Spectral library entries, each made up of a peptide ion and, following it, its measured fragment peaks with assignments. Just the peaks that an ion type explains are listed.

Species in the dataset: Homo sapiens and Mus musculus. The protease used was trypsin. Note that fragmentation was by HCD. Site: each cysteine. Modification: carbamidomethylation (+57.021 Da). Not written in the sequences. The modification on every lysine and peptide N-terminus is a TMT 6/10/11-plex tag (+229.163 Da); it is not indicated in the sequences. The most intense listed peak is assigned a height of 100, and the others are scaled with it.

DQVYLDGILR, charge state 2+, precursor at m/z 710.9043
(136.075) 15 immonium Y
(158.092) 12 y(1)-NH3
(175.118) 42 y(1)
(230.169) 59 intact tag
(271.175) 23 y(2)-NH3
(345.197) 44 b(1)
(445.257) 14 a(2)
(458.307) 100 y(4)
(473.255) 34 b(2)
(544.328) 14 a(3)
(572.320) 29 b(3)
(735.384) 20 b(4)
(963.489) 17 b(6)
(1020.505) 14 b(7)
Match probability: 0.99

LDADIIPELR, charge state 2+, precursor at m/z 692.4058
(158.093) 7 y(1)-NH3
(175.118) 56 y(1)
(227.101) 14 internal-PE
(230.170) 68 intact tag
(271.175) 10 y(2)-NH3
(288.203) 78 y(2)
(315.261) 17 a(1)
(340.184) 10 internal-IPE
(343.255) 18 b(1)
(458.281) 36 b(2)
(497.275) 26 y(4)-NH3
(514.297) 25 y(4)
(644.347) 100 b(4)
(740.465) 55 y(6)
(757.430) 66 b(5)
(870.515) 38 b(6)
(926.529) 40 y(8)
(1041.557) 27 y(9)
(1096.613) 17 b(8)
Match probability: 0.99

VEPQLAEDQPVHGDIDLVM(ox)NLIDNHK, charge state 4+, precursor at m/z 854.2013
(110.070) 38 immonium H
(201.086) 11 internal-AE
(226.118) 11 internal-PQ
(230.169) 76 intact tag
(257.170) 22 y(2)++
(262.085) 15 internal-M(ox)N
(301.243) 13 a(1)
(310.113) 11 internal-HGD
(314.192) 15 y(3)++
(329.238) 25 b(1)
(342.200) 17 internal-IDL
(363.193) 10 y(4)-NH3++
(371.706) 17 y(4)++
(376.275) 92 y(1)
(428.250) 11 y(5)++
(458.281) 76 b(2)
(513.334) 45 y(2)
(627.379) 49 y(3)
(683.394) 65 b(4)
(725.378) 13 y(4)-NH3
(742.406) 85 y(4)
(786.916) 12 b(12)++
(796.477) 34 b(5)
(838.464) 12 y(5)-NH3
(867.514) 23 b(6)
(872.943) 18 b(14)++
(873.440) 25 y(21)+++
(929.488) 9 b(15)++
(968.577) 13 y(6)
(978.488) 13 b(16)-NH3++
(986.997) 55 b(16)++
(987.499) 100 b(16)++ isotope
(996.559) 17 b(7)
(1043.537) 35 b(17)++
(1044.040) 78 b(17)++ isotope
(1082.621) 12 y(7)
(1093.072) 15 b(18)++
(1093.573) 40 b(8)-H2O
(1111.588) 45 b(8)
(1239.644) 33 b(9)
(1435.769) 14 b(11)
(1436.772) 15 b(11) isotope
Match probability: 0.99

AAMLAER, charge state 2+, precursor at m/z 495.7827
(112.087) 6 immonium R-NH3
(158.092) 19 y(1)-NH3
(175.119) 100 y(1)
(201.087) 6 internal-AE
(203.085) 4 internal-AM
(230.170) 68 intact tag
(273.212) 10 a(1)
(287.135) 10 y(2)-NH3
(301.207) 18 b(1)
(304.161) 3 y(2)
(316.169) 4 internal-AML
(344.249) 5 a(2)
(358.171) 9 y(3)-NH3
(372.244) 29 b(2)
(375.198) 5 y(3)
(471.255) 4 y(4)-NH3
(475.289) 8 a(3)
(488.281) 6 y(4)
(503.283) 67 b(3)
(616.366) 54 b(4)
(619.321) 5 y(5)
(687.403) 32 b(5)
(690.357) 14 y(6)
Match probability: 0.99

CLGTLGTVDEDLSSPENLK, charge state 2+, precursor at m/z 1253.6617
(230.170) 100 intact tag
(376.275) 48 y(1)
(390.200) 58 b(1)
(489.358) 30 y(2)
(560.304) 43 b(3)
(603.398) 40 y(3)
(774.426) 34 b(5)
(829.498) 59 y(5)
(858.444) 95 y(14)-NH3++
(932.521) 27 b(7)
(1146.591) 38 b(9)
(1390.680) 41 b(11)
Match probability: 0.99